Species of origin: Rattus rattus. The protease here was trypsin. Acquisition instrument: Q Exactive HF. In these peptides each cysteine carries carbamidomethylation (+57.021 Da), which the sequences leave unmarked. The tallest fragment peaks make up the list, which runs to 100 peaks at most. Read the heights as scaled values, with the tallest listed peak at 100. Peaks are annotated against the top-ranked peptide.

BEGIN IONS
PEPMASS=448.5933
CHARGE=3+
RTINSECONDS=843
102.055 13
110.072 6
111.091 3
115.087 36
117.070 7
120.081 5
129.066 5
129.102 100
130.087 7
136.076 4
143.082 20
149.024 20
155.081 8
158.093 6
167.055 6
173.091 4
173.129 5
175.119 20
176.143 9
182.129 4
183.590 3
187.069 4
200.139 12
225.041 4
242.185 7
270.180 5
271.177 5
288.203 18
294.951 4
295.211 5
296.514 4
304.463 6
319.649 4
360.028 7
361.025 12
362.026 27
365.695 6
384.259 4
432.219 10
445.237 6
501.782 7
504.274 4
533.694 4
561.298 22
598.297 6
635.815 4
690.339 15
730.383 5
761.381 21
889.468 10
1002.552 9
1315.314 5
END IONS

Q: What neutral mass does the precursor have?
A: It comes to 1342.758 Da, via (m/z − 1.00728) × 3.

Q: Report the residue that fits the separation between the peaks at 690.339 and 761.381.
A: The spacing comes out at 71.042. That corresponds to alanine (A), residue mass 71.037.

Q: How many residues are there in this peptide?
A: 13 residues in total.

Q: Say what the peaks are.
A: 175.119 (y1), 288.203 (y2), 504.274 (y4), 561.298 (y5), 690.339 (y6), 761.381 (y7), 889.468 (y8), 445.237 (y8²⁺), 1002.552 (y9), 501.782 (y9²⁺), 143.082 (b2), 158.093 (y1-NH3), 271.177 (y2-NH3), 115.087 (a2), 384.259 (internal AAKL), 102.055 (imm(E))

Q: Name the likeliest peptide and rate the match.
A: AAAKLKAEGSEIR
Probability correct: 99%
Next best: nothing close

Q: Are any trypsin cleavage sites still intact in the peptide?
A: 2: after K4 and K6.

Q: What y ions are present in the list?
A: y1, y2, y4, y5, y6, y7, y8 and y9.